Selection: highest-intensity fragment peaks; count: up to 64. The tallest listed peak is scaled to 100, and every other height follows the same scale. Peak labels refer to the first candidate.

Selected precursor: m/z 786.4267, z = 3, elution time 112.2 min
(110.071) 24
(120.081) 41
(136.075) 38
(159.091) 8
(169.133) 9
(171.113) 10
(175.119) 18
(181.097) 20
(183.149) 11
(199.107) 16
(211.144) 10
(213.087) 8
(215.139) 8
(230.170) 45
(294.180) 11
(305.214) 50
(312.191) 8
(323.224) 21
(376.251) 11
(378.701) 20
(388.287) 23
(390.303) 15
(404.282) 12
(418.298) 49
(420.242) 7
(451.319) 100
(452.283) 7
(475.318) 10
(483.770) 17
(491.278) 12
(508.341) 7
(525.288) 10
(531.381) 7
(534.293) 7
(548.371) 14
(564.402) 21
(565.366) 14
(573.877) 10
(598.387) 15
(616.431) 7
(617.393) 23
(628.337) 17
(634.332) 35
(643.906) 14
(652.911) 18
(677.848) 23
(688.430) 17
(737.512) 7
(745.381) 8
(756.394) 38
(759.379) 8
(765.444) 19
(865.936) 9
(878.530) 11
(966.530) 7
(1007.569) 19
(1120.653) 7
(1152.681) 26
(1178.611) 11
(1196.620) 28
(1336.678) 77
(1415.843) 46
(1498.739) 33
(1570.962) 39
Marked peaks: imm. H 110.071; imm. Y 136.075; PLT-H2O internal 294.180; whole tag 305.214; PLT internal 312.191; b1 376.251; b4^2+ 378.701; b6^2+ 483.770; b2 491.278; b7-H2O^2+ 525.288; b7^2+ 534.293; b3 628.337; b9^2+ 634.332; b10^2+ 677.848; b4 756.394; b11^2+ 759.379; b13^2+ 865.936; b6 966.530; b8-H2O 1178.611; b8 1196.620; b10-H2O 1336.678
Best hit: [+304.2071]-ADHQPLTEASYVNLPTIAL
Chance of being right: 99%
PTMs: a TMTpro tag on the N-terminus
Molecular formula: C100[13C]7H170N24[15N]2O33
Mass error: -0.7 ppm
Backbone bonds with an ion: 11 of 18
Precursor neutral mass: 2356.258 Da
Termini: one end was not made by the enzyme
Order not fixed by the main ion series: P5-L6, V12-N13, L14-L19

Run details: Origin (species): Mus musculus. Sample details: material: chondrocytes; extract: total protein (unenriched); fraction: 02. Protease: trypsin. Instrument = Orbitrap Fusion Lumos.